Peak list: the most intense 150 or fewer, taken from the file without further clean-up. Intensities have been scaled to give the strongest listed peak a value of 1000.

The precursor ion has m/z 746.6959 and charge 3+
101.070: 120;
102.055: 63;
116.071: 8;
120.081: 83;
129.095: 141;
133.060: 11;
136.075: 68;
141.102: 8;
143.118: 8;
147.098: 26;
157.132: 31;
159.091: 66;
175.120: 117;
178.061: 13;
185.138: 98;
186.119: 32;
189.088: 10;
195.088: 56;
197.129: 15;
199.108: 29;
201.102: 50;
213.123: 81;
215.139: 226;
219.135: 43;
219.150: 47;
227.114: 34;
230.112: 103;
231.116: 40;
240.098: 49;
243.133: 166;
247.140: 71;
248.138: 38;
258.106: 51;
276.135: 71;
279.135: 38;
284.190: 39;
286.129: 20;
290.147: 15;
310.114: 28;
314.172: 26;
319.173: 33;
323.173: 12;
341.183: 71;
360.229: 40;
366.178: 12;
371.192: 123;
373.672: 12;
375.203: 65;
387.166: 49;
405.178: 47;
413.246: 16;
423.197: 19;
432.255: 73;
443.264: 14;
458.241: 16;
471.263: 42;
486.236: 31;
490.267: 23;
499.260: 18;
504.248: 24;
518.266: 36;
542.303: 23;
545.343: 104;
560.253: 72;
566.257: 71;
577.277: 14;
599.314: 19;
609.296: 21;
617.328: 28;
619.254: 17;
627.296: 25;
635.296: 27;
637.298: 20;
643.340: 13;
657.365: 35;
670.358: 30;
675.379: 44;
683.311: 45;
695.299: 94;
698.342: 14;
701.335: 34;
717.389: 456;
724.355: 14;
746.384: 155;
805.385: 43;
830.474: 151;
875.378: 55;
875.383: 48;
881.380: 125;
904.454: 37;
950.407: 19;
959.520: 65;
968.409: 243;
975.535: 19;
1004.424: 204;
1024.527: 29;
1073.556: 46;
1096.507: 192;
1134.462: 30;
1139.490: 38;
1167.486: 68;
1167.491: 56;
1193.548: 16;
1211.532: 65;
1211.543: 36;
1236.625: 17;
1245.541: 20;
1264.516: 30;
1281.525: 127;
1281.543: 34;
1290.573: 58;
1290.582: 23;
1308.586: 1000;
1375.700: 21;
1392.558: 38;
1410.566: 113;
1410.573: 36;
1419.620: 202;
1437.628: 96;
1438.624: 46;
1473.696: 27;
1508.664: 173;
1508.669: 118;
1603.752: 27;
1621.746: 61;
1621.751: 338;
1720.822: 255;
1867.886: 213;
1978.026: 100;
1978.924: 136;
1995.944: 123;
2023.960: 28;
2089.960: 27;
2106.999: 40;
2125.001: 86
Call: IEQFVLAEPDKSWEEFDR
Certainty: 99%
Calculated mass: 2237.0641 Da
Matched intensity: 55%
Backbone bonds with an ion: 16 of 17
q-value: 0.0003
Neutral mass: 2237.066 Da
Identified fragments: y(1) (175.120), y(2) (290.147), y(4) (566.257), y(5) (695.299), y(6) (881.380), y(7) (968.409), y(8) (1096.507), y(9) (1211.532), y(10) (1308.586), y(11) (1437.628), y(12) (1508.664), y(13) (1621.751), y(14) (1720.822), y(15) (1867.886), y(16) (1995.944), y(17) (2125.001), b(2) (243.133), b(3) (371.192), b(4) (518.266), b(5) (617.328), y(7)-H2O (950.407), y(10)-H2O (1290.573), y(11)-H2O (1419.620), y(13)-H2O (1603.752), y(16)-NH3 (1978.924), b(5)-H2O (599.314), a(2) (215.139), a(4) (490.267), internal-EQ-CO (230.112), internal-EQ-H2O (240.098), internal-QF-CO (248.138), internal-EQ (258.106), internal-QF (276.135), internal-LAE (314.172), internal-PDK (341.183), internal-FVL (360.229), internal-QFV (375.203), internal-EQF-H2O (387.166), internal-EQF (405.178), internal-EQFV (504.248), imm(Q) (101.070), imm(E) (102.055), imm(F) (120.081), imm(W) (159.091), internal-EQ-CO 13C (231.116), y(11) 13C (1438.624)

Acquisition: The proteins had been digested by trypsin.